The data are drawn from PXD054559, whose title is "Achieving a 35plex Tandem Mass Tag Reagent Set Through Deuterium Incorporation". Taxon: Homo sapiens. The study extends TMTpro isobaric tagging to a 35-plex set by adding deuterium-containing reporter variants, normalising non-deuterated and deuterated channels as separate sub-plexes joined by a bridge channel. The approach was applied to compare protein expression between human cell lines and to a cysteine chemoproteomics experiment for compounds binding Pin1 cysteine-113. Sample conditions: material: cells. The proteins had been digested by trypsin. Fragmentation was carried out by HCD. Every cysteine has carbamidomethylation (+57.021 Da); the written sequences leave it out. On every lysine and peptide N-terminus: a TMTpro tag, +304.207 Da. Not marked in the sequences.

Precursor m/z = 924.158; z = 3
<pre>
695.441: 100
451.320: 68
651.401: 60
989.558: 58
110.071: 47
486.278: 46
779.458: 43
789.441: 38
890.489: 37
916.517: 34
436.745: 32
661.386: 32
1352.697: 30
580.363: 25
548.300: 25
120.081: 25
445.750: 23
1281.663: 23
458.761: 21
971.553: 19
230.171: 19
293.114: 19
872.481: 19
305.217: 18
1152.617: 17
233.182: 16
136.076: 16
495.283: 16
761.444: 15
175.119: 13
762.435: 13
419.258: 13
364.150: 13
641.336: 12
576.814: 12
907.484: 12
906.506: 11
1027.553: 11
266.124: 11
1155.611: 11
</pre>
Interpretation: NELQTVYEAFVQQHQAEK (99%)
Modified residues: only the fixed ones
Elemental formula: C111[13C]14H194N28[15N]4O38
Theoretical neutral mass: 2769.4583 Da
Backbone bonds with an ion: 14 of 17
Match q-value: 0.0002
Protein: Microtubule-associated tumor suppressor 1 (MTUS1, Q9ULD2)
Residues: 983-1000
Marked peaks:
451.320 → y1
580.363 → y2
651.401 → y3
779.458 → y4
916.517 → y5
458.761 → y5²⁺
419.258 → b1
548.300 → b2
661.386 → b3
789.441 → b4
890.489 → b5
989.558 → b6
1152.617 → b7
1281.663 → b8
1352.697 → b9
761.444 → y4-H2O
762.435 → y4-NH3
1027.553 → y6-NH3
1155.611 → y7-NH3
872.481 → b5-H2O
971.553 → b6-H2O
266.124 → int QH
293.114 → int YE
364.150 → int YEA
110.071 → imm H
120.081 → imm F
136.076 → imm Y
305.217 → tag ion